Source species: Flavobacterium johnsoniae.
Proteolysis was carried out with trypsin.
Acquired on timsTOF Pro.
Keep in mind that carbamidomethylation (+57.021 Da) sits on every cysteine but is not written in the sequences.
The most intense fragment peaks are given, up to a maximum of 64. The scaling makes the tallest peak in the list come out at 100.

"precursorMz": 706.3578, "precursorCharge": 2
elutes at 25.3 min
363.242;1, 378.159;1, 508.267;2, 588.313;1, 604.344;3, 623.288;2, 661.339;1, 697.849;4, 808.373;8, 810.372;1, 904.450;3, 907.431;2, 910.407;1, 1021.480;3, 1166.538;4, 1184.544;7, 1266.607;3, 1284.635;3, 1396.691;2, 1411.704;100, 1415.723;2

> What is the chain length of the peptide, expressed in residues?
12 residues.

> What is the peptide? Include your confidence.
1) KVYNVGQDMMVK | 0.99

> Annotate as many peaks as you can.
508.267 (y4), 623.288 (y5), 808.373 (y7), 907.431 (y8), 1021.480 (y9), 1184.544 (y10), 604.344 (b5), 904.450 (b8), 1166.538 (b10), 363.242 (a3), 697.849 (p-NH3++), 1411.704 (p)

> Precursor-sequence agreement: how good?
The theoretical value, m/z 706.3572, yields a relative error of +0.8 ppm.

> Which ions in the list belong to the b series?
b5, b8 and b10.